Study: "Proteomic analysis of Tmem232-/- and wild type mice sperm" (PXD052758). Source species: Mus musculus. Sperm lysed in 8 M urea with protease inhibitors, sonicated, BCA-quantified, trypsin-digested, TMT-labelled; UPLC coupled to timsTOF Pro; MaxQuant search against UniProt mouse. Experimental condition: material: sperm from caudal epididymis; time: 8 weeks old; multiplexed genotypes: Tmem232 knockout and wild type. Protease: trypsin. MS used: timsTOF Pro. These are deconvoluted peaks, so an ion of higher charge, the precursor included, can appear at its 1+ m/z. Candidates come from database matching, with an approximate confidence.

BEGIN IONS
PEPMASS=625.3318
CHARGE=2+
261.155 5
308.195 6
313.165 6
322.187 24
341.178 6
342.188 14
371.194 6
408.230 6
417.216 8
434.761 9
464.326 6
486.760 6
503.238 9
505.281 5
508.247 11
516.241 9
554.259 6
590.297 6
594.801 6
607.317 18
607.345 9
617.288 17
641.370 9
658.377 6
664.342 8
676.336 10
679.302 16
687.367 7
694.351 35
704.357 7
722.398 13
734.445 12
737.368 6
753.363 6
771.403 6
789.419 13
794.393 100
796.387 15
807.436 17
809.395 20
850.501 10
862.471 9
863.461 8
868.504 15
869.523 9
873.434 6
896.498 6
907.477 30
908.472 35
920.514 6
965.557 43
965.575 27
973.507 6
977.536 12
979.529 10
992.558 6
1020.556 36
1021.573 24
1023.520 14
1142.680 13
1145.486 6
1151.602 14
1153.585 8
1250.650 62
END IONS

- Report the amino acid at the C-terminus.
  That is arginine (R).

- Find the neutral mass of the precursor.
  1248.649 Da. Working: subtract the proton mass 1.00728 from the m/z, then multiply by 2.

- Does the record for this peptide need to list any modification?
  Nope.

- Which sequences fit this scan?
  NGTGLLSVADFR
Estimated confidence: confident

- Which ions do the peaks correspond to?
  322.19 y2, 508.25 y4, 590.30 y5-17, 607.32 y5, 676.34 y6-18, 694.35 y6, 789.42 y7-18, 807.44 y7, 920.51 y8, 977.54 y9

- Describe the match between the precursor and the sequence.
  The calculated m/z comes out at 625.3304, for an error of +2.2 ppm.

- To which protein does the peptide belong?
  EF-hand calcium-binding domain-containing protein 6 (Efcab6, Q6P1E8), residues 1464 to 1475.